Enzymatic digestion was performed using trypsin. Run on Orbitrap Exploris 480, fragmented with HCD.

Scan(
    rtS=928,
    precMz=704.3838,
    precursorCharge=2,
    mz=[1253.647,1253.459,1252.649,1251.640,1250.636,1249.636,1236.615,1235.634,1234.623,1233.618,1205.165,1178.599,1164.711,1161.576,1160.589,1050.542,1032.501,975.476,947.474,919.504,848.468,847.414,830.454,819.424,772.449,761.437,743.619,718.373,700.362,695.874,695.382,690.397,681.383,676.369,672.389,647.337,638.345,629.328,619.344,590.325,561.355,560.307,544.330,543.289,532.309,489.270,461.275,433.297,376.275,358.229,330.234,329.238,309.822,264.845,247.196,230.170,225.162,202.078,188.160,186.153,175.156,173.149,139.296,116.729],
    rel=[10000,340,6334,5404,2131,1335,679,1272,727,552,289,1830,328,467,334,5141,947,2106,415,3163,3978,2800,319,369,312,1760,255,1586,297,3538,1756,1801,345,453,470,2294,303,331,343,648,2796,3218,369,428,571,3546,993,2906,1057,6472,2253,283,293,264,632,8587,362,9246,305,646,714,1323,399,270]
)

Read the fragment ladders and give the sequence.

The precursor ion (m/z 704.3838, charge 2+) has a neutral mass of 1406.753 Da.

y series | from C-terminus | start H2O + H+ (19.018):
y1 376.275: +357.257 = K(+229.16)
y2 433.297: +57.022 = G
y3 561.355: +128.058 = Q
y4 690.397: +129.042 = E
y5 761.437: +71.040 = A
y6 848.468: +87.031 = S
y7 919.504: +71.036 = A
y8 1050.542: +131.038 = M
From the last y ion up to MH+: 357.22 = Q with the terminal +229.16

Beginning at a proton (1.007), read the b ions from the N-terminus:
b1 358.229: +357.222 = Q with the terminal +229.16
b2 489.270: +131.041 = M
b3 560.307: +71.037 = A
b4 647.337: +87.030 = S
b5 718.373: +71.036 = A
b6 847.414: +129.041 = E
b7 975.476: +128.062 = Q
b8 1032.501: +57.025 = G
Mass difference, last b ion to MH+ minus H2O: 357.25 = K(+229.16)

(tmt)-QMASAEQGK(tmt) is the matched peptide, and its calculated mass is 1406.759 Da.

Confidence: 99%
Interpreted peaks: 230.17 tag ion, 330.23 a1, 358.23 b1, 376.28 y1, 433.30 y2, 461.28 a2, 489.27 b2, 532.31 a3, 544.33 y3-NH3, 560.31 b3, 561.36 y3, 619.34 a4, 629.33 b4-H2O, 647.34 b4, 672.39 y4-H2O, 690.40 y4, 695.38 precursor-H2O 2+, 695.87 precursor-NH3 2+, 700.36 b5-H2O, 718.37 b5, 761.44 y5, 819.42 a6, 830.45 y6-H2O, 847.41 b6, 848.47 y6, 919.50 y7, 975.48 b7, 1032.50 b8, 1050.54 y8